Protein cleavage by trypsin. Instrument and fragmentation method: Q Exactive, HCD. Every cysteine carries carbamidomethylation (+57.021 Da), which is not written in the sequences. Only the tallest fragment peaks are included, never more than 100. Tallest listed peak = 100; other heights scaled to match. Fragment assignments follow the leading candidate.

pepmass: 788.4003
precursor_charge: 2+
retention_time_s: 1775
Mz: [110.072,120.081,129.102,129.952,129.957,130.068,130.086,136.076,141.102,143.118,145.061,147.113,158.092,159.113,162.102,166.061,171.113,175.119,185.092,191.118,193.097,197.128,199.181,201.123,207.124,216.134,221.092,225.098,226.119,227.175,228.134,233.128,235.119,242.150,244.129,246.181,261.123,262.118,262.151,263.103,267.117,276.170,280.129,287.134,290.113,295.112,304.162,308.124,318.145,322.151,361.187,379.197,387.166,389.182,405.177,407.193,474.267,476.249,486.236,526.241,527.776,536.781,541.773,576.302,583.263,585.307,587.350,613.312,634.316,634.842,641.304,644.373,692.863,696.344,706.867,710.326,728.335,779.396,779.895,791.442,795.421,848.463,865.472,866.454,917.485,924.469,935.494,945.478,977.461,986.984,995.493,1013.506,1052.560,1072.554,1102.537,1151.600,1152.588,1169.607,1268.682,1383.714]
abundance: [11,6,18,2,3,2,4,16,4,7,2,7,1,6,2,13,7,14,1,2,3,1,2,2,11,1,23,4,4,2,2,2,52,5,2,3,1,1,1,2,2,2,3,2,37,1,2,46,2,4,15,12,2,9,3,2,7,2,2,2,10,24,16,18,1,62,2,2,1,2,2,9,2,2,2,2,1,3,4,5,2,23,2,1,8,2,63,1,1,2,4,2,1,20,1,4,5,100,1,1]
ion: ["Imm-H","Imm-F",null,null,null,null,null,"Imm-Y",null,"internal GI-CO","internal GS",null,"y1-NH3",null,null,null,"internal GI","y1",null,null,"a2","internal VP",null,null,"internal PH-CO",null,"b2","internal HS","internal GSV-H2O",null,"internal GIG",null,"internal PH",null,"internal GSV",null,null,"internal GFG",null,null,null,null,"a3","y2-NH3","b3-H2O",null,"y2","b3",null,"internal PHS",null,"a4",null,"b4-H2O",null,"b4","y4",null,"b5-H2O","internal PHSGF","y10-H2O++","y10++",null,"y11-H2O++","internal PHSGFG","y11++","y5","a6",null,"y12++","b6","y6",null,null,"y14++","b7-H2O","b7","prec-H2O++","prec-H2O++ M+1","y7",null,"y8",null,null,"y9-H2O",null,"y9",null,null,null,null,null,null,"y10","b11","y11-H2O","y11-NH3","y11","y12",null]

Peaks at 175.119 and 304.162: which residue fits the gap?
The separation is 129.043, consistent with glutamate (E) at residue mass 129.043.

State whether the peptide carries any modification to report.
Negative.

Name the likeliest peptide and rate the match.
YGSVPHSGFGIGLER (0.99)

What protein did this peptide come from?
Asparagine--tRNA ligase (asnS, B5Y849, Coprothermobacter proteolyticus), residues 388 to 402.

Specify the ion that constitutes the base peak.
Peak at m/z 1169.607, assigned y11: the last 11 residues (PHSGFGIGLER), charge 1+.

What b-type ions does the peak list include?
b2, b3, b4, b6, b7 and b11.